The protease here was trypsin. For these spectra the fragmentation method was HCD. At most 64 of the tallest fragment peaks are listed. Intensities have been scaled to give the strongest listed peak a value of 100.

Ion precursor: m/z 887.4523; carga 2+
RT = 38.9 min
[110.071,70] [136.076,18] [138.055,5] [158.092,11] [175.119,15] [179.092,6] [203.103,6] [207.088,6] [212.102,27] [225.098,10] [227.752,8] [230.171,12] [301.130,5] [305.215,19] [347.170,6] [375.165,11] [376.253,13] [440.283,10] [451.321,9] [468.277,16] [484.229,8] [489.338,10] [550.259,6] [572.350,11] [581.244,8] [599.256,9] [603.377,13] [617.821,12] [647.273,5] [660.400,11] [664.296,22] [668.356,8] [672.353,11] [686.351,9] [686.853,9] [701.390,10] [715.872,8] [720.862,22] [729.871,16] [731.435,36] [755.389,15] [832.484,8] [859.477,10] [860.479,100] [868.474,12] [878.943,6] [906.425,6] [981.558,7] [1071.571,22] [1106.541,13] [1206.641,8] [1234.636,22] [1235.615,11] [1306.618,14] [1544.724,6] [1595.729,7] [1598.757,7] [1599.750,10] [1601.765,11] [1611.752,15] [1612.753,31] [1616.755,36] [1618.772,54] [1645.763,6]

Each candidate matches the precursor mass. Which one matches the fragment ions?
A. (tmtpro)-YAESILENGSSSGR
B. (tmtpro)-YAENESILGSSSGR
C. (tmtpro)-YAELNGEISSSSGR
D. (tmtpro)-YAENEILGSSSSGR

Candidate A.

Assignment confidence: almost certain
Matched peaks: 175.119: y1 | 550.259: y6 | 664.296: y7 | 906.425: y9 | 1106.541: y11 | 1306.618: y13 | 468.277: b1 | 668.356: b3 | 755.389: b4 | 868.474: b5 | 981.558: b6 | 158.092: y1-NH3 | 647.273: y7-NH3 | 440.283: a1 | 878.943: precursor-NH3(2+) | 136.076: Y immonium | 305.215: intact tag